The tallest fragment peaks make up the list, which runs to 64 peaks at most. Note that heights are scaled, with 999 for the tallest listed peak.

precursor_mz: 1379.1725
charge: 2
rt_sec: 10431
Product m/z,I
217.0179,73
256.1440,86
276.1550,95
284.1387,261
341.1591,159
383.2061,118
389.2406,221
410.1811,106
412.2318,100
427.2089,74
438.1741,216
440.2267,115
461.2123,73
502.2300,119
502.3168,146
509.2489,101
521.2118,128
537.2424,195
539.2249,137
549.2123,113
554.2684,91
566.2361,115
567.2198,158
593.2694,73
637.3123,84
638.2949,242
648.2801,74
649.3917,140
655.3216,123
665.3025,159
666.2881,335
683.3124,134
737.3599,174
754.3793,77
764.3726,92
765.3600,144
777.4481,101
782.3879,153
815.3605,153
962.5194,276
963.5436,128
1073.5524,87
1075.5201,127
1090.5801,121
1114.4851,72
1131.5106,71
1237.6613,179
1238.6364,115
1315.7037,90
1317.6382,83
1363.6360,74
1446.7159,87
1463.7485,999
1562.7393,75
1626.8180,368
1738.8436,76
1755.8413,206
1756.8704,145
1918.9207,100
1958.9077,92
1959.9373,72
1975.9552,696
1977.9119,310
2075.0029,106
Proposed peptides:
1) VENGPWVGYEYPEFQGQQFILEK, probability 0.90
Modified residues: none
Intensity explained: 63%
Bonds covered: 14 of 22
Source protein: Beta-crystallin A2 (cryba2b, Q45FX9)
Measured neutral mass: 2756.330 Da
What each peak is:
276.1550  y2
389.2406  y3
502.3168  y4
649.3917  y5
777.4481  y6
962.5194  y8
1090.5801  y9
1237.6613  y10
1463.7485  y12
1626.8180  y13
1755.8413  y14
1918.9207  y15
1975.9552  y16
2075.0029  y17
683.3124  b6
782.3879  b7
1131.5106  b10
1073.5524  y9-NH3
1446.7159  y12-NH3
1738.8436  y14-NH3
1958.9077  y16-NH3
665.3025  b6-H2O
666.2881  b6-NH3
764.3726  b7-H2O
765.3600  b7-NH3
1114.4851  b10-NH3
655.3216  a6
256.1440  PW-CO internal
284.1387  PW internal
341.1591  GPW internal
383.2061  PWV internal
440.2267  GPWV internal
461.2123  FQGQ internal
502.2300  PEFQ internal

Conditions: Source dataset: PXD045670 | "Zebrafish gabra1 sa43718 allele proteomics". This one is from Danio rerio. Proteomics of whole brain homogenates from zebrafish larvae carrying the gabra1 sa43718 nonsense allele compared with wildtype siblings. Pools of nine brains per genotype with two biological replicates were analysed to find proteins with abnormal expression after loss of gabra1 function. Conditions of this sample: material: whole brain homogenate. Cleaved with trypsin. Measured on Q Exactive.